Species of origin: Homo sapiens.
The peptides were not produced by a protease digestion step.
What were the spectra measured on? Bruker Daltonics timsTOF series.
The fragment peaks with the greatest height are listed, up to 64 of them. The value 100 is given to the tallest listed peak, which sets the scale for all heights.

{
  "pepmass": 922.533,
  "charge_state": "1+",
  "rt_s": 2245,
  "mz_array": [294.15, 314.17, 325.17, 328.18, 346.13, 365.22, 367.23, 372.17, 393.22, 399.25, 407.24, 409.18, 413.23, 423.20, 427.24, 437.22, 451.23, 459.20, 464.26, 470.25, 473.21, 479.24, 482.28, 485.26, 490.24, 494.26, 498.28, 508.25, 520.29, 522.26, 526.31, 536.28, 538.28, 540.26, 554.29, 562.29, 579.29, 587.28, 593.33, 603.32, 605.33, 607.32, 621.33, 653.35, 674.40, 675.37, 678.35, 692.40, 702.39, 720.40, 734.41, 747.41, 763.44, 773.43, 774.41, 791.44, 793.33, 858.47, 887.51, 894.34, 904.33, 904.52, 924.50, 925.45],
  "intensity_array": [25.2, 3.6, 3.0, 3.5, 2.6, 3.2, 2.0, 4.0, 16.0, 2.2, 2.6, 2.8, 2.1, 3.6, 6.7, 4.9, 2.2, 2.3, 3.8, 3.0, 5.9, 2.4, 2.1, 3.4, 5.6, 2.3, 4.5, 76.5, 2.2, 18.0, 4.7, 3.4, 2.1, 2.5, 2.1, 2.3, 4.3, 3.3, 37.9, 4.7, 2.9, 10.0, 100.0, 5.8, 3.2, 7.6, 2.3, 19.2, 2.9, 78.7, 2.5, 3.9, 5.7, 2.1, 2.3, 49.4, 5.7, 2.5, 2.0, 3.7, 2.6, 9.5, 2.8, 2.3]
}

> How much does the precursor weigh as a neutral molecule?
921.526 Da, obtained as 1 × (m/z − 1.00728).

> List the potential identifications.
1. GHVVDIVAL, probability 99%

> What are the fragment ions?
294.15  b3 +GHV
393.22  b4 +V
508.25  b5 +D
621.33  b6 +I
720.40  b7 +V
791.44  b8 +A
490.24  b5-H2O
603.32  b6-H2O
702.39  b7-H2O
773.43  b8-H2O
593.33  a6
692.40  a7
763.44  a8
904.52  precursor-H2O
314.17  internal VVD
328.18  internal VDI
451.23  internal HVVD